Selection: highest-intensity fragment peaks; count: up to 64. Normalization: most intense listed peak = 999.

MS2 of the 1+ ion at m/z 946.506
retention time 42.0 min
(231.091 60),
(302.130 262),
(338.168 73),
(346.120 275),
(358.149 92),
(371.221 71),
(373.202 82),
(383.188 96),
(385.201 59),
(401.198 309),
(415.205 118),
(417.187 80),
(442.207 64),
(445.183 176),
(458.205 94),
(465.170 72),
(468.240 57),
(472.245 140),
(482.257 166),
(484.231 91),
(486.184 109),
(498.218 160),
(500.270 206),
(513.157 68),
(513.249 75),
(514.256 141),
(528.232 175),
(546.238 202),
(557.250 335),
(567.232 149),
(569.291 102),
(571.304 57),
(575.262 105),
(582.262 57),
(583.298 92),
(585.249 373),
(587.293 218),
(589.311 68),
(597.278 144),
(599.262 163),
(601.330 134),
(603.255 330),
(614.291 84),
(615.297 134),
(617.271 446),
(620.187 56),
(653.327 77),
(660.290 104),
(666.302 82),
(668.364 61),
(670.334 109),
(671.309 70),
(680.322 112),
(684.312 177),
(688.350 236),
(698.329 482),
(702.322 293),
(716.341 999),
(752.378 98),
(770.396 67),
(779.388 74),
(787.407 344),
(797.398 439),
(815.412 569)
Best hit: SEEVTGLVL, 0.98
Modified residues: none
Elemental formula: C41H71N9O16
Theoretical neutral mass: 945.5019 Da
Share of listed intensity explained: 43%
Cleavages seen: 6 of 8
From protein: Sterile alpha motif domain-containing protein 9-like (SAMD9L, Q8IVG5)
Location: 39-47
Measured neutral mass: 945.499 Da
Residues whose order the peaks leave open: S1-E3
Assigned peaks: b3 346.120, internal-VTGL 371.221, b4 445.183, b5-18 528.232, b5 546.238, a6 575.262, b6-18 585.249, b6 603.255, a7 688.350, b7-18 698.329, b7 716.341, a8 787.407, b8-18 797.398, b8 815.412
Another precursor seems to contribute: TEAVVDSIL/1 at m/z 946.51, with b2 231.091, b3 302.130, b4 401.198, b5 500.270, b6 615.297, b7 702.322

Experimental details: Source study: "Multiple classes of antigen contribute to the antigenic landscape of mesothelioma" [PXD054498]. The sample was obtained from Homo sapiens. The study maps the HLA class I immunopeptidome of mesothelioma to find candidate vaccine antigens such as cancer-testis antigens, endogenous retrovirus peptides and modified peptides. This deposit holds four pleural effusion cell samples, one per patient with epithelioid mesothelioma, each analysed once; there is no control group. Sample conditions: material: pleural effusion cells; clinical group: epithelioid malignant pleural mesothelioma; extract: HLA class I peptides (W6/32 immunoprecipitation). Note that the peptides were measured with no protease digestion. Instrument for these spectra: Bruker Daltonics timsTOF series.